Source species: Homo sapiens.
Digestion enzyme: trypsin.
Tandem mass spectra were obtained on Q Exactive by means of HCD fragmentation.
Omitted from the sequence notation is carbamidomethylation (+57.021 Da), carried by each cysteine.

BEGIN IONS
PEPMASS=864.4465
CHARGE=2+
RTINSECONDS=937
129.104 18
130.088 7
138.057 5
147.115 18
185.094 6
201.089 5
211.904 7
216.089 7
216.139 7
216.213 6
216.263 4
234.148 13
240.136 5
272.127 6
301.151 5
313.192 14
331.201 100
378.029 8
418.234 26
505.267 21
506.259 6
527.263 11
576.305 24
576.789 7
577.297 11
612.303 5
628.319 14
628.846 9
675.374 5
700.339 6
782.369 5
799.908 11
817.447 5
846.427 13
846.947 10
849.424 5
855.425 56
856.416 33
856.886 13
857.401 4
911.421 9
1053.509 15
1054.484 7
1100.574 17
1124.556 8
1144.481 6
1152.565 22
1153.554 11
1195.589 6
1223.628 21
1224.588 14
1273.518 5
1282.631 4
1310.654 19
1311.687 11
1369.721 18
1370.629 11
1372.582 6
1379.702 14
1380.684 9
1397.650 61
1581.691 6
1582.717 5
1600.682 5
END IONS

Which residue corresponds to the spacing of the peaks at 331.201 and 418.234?
The interval measures 87.033 and matches serine (S), residue mass 87.032.

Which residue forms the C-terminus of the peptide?
It is lysine (K).

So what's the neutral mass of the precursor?
1726.878 Da, found by subtracting 1.00728 from the m/z and multiplying the difference by 2.

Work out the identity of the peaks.
147.12 y1 +K | 234.15 y2 +S | 331.20 y3 +P | 418.23 y4 +S | 505.27 y5 +S | 576.31 y6 +A | 675.37 y7 +V | 817.45 y9 +AA | 1100.57 y12 +PGE | 628.85 y13(2+) +R | 799.91 y17(2+) | 201.09 b2 +EA | 272.13 b3 +A | 628.32 b6 +AER | 782.37 b8 +PG | 911.42 b9 +E | 1053.51 b11 +AA | 527.26 b11(2+) | 1152.57 b12 +V | 576.79 b12(2+) | 1223.63 b13 +A | 612.30 b13(2+) | 1310.65 b14 +S | 1397.65 b15 +S | 129.10 y1-H2O | 130.09 y1-NH3 | 216.14 y2-H2O | 313.19 y3-H2O | 855.43 p-H2O(2+) | 185.09 internal SP

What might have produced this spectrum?
EAAAERPGEAAVASSPSK [almost certain]